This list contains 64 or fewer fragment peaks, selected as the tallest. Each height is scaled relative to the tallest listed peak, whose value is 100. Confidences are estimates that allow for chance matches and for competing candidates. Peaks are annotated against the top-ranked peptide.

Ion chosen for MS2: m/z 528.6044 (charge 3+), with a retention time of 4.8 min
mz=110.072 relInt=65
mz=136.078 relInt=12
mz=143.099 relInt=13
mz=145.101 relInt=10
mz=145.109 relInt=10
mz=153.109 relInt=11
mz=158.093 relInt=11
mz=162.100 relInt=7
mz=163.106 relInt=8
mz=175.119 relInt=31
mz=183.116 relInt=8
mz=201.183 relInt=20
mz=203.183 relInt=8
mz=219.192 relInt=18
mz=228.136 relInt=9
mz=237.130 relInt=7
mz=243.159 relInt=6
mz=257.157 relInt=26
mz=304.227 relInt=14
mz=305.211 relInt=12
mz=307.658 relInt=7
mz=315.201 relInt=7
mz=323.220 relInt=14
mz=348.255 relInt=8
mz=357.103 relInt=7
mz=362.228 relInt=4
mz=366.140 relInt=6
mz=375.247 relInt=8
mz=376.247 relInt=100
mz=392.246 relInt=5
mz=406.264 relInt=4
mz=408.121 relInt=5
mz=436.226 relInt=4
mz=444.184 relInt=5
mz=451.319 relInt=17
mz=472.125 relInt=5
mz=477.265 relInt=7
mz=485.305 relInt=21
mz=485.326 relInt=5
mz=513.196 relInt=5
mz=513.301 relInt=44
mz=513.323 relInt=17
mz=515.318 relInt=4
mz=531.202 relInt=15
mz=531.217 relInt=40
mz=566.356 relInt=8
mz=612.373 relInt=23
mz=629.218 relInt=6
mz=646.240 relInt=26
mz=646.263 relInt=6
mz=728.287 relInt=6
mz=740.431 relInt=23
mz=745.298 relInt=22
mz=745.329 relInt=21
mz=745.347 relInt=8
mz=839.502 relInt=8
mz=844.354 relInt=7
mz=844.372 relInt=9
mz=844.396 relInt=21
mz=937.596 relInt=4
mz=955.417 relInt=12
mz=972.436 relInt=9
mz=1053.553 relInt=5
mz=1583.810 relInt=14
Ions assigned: y1+ +R 175.119 | y4+ +N[Ammonia-loss]GD 444.184 | y5+ +S 531.217 | y6+ +D 646.240 | y7+ +V 745.298 | y8+ +V 844.372 | y9+ +Q 972.436 | b1+ +[iTRAQ8plex]-A 376.247 | b2+ +H 513.301 | b2++ 257.157 | b3+ +V 612.373 | b4+ +Q 740.431 | b5+ +V 839.502 | y1-NH3+ 158.093 | y5-H2O+ 513.196 | y6-NH3+ 629.218 | y7-NH3+ 728.287 | y9-NH3+ 955.417 | a1+ 348.255 | a2+ 485.305 | precursor+ 1583.810 | internal-DSN[Ammonia-loss]G 357.103 | immonium H 110.072 | whole tag 305.211
Peptide: [iTRAQ8plex]-AHVQVVDSN[Ammonia-loss]GDR
Confidence in the match: fair, 70%
Other possibilities: none of these (speculative, 30%)
Neutral mass: 1582.791 Da

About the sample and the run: This sample is of Arachis hypogaea origin. Recorded for this sample: run type: fraction series; material: shell; extract: high-pH reversed-phase peptide fraction; itraq channels: mixed treatment conditions. The digesting enzyme was trypsin. MS instrument: TripleTOF 5600.